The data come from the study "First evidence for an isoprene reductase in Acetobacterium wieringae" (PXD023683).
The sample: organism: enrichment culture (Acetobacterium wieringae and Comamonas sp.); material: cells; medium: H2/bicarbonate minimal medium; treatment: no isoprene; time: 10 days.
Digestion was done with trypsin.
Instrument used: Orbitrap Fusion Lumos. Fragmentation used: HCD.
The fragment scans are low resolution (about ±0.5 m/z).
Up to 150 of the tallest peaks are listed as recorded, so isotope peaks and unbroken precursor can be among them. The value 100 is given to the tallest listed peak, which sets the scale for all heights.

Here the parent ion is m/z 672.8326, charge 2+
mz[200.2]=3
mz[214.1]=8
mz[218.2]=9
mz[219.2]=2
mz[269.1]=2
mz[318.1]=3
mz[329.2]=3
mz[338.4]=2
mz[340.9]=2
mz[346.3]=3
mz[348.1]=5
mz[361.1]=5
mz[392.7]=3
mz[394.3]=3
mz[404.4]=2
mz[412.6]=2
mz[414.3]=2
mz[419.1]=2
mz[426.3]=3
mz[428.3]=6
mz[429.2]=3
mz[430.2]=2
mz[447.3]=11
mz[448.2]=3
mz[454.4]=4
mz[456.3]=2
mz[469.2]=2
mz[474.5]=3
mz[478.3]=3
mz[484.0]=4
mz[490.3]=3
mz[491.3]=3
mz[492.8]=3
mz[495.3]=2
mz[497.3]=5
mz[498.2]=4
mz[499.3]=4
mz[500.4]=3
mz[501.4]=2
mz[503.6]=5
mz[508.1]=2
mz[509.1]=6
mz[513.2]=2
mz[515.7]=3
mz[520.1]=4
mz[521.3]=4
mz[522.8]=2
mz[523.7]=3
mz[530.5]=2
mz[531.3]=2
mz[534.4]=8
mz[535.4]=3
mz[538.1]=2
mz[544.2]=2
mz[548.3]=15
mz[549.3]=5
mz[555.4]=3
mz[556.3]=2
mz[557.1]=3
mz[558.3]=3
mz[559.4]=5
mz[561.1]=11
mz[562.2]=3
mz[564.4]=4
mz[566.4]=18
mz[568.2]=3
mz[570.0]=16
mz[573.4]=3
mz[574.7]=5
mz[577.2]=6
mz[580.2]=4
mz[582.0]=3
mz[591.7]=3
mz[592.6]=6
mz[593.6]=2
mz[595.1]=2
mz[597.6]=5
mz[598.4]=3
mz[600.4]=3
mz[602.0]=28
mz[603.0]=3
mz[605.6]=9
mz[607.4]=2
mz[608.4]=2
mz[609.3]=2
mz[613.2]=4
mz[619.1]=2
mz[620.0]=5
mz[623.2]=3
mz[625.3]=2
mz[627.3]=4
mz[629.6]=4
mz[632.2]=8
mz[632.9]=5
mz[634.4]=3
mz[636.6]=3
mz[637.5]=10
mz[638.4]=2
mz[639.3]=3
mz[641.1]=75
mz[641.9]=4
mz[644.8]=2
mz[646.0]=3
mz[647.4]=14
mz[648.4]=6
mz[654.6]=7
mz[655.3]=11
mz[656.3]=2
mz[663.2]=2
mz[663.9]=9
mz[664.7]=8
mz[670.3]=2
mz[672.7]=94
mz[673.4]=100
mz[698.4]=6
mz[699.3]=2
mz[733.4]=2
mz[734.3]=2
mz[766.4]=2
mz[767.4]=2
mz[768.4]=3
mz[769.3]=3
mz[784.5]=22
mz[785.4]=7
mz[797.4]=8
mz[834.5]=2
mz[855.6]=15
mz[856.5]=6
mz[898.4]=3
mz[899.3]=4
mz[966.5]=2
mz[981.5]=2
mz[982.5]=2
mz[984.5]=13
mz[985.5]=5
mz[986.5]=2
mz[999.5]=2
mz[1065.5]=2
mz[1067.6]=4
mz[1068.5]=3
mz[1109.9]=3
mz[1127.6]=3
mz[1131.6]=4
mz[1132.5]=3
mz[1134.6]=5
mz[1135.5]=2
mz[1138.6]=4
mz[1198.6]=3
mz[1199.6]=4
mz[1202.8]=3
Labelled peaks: y2 at 218.2, y4 at 447.3, y5 at 548.3, y6 at 647.4, y7 at 784.5, y8 at 855.6, y9 at 984.5, y10 at 1131.6, y10^2 at 566.4, y11^2 at 602.0, y12^2 at 637.5, b3 at 214.1, b4 at 361.1, b5 at 490.3, b6 at 561.1, b7 at 698.4, b8 at 797.4, b9 at 898.4, b10 at 999.5, b11 at 1127.6, b12 at 1198.6, y2-H2O at 200.2, y3-NH3 at 329.2, y5-NH3 at 531.3, y9-H2O at 966.5, b10-H2O at 981.5, p-H2O^2 at 663.9, y4 iso1 at 448.2, y5 iso1 at 549.3, b6 iso1 at 562.2, y6 iso1 at 648.4, b7 iso1 at 699.3, y7 iso1 at 785.4, y8 iso1 at 856.5, y9 iso1 at 985.5, y10 iso1 at 1132.5
Ranking:
1. AAAM(ox)EAHVTTQAK, 99%
Elemental formula: C55H93N17O20S
Precursor mass error: +0.2 ppm
Bonds covered: 12 of 12
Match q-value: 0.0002
Precursor neutral mass: 1343.651 Da